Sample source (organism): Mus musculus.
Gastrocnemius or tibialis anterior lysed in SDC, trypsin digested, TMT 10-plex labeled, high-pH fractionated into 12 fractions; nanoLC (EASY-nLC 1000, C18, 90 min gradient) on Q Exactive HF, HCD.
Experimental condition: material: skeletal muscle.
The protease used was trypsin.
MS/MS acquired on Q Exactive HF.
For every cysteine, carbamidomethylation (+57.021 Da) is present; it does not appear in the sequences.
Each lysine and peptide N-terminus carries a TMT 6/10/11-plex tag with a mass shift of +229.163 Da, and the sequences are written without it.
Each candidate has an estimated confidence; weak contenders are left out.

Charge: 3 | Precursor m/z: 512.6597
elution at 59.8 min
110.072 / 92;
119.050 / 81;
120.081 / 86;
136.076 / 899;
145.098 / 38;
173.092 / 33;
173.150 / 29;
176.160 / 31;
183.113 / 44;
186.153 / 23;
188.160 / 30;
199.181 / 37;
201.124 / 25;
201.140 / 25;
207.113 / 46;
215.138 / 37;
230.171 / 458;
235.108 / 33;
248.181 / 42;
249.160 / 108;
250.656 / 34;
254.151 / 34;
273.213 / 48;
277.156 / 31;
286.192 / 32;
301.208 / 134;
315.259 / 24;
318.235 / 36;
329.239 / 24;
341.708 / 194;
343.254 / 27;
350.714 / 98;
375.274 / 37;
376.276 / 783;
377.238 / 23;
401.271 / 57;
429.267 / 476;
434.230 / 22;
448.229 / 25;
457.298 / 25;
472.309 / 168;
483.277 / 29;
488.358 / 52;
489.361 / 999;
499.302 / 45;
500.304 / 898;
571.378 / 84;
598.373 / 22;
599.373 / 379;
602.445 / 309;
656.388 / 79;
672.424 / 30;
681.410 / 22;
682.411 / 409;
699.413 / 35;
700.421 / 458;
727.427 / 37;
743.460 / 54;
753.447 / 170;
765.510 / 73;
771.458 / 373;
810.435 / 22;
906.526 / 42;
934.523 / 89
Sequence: AQAVTAYIIK 0.99
Mods: only the fixed ones
Matched intensity: 84%
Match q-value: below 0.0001
Species: Mus musculus
Neutral mass: 1534.957 Da
Assignments:
ion	m/z
immonium Y	136.076
int(TA-CO)	145.098
int(TA)	173.092
int(VT-H2O)	183.113
int(VT)	201.124
int(AY-CO)	207.113
intact tag	230.171
int(AY)	235.108
int(YI-CO)	249.160
a1	273.213
int(YI)	277.156
b1	301.208
y1	376.276
a2	401.271
b2	429.267
a3	472.309
b3-NH3	483.277
y2	489.361
b3	500.304
a4	571.378
b4	599.373
y3	602.445
a5	672.424
b5-H2O	682.411
b5	700.421
a6	743.460
b6-H2O	753.447
y4	765.510
b6	771.458
a7	906.526
b7	934.523